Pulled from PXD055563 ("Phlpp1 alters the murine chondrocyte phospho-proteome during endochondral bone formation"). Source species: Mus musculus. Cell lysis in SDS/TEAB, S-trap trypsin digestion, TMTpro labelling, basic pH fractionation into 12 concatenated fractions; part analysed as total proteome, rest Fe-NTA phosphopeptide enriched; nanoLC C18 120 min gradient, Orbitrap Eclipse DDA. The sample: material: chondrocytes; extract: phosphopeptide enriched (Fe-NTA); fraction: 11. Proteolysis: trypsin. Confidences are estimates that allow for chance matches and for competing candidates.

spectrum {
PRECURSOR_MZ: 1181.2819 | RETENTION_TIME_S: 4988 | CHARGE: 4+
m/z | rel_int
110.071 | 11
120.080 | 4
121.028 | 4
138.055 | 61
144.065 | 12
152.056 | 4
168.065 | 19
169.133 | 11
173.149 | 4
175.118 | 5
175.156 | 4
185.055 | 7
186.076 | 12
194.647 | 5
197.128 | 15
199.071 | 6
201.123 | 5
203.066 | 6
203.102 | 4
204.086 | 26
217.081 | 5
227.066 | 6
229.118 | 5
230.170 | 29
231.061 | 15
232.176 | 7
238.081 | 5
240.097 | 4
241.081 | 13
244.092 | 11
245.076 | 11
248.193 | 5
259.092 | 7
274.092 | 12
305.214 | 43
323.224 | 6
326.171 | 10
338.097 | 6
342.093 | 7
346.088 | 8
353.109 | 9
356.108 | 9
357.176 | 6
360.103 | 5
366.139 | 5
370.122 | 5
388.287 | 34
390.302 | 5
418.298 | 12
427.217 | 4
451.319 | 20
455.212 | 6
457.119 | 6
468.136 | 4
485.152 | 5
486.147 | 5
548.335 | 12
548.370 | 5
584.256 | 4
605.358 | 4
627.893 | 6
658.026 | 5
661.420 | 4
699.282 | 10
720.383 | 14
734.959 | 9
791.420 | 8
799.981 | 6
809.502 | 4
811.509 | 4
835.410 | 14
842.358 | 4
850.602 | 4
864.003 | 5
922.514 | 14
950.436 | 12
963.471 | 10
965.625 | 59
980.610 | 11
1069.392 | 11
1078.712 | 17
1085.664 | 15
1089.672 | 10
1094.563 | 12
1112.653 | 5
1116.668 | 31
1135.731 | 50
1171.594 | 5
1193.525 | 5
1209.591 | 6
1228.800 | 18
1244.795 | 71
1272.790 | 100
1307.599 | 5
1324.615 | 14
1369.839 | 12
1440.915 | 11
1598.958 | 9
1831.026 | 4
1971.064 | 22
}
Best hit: [+304.2071]-LK[+304.2071]DLGHPVEEEDES[+79.9663]GDQEDDDDEIDDGDK[+304.2071]DQDI (fairly high, 90%)
PTMs: a TMTpro tag on the N-terminus, a TMTpro tag on K2, phosphorylation on S14 and a TMTpro tag on K29
Formula: C173[13C]21H301N42[15N]6O85P
Mass error: +0.3 ppm
Matched intensity: 46%
Backbone bonds with an ion: 14 of 32
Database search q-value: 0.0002
Source protein: General vesicular transport factor p115 (Uso1, Q9Z1Z0)
Protein positions: 927-959
Species: Mus musculus
Order not fixed by the main ion series: E11-D12, E13-I24, G27-D28, K29-I33
Labelled peaks: {"110.071": "imm H", "229.118": "y2-H2O", "305.214": "tag ion", "326.171": "int PVE", "342.093": "int EDD-H2O", "346.088": "int DDD", "357.176": "y3-H2O", "360.103": "int EDD", "390.302": "a1", "418.298": "b1", "455.212": "int PVEE", "584.256": "int PVEEE", "605.358": "int GDK[+304.2071]", "627.893": "b6-H2O++", "661.420": "int K[+304.2071]DL", "699.282": "int PVEEED", "720.383": "int DGDK[+304.2071]", "734.959": "b8++", "791.420": "int DK[+304.2071]DQ", "850.602": "b2", "864.003": "b10++", "922.514": "y5", "965.625": "b3", "1078.712": "b4", "1094.563": "y7", "1135.731": "b5", "1209.591": "y8", "1244.795": "a6", "1272.790": "b6", "1307.599": "y9-NH3", "1324.615": "y9", "1369.839": "b7", "1971.064": "b12"}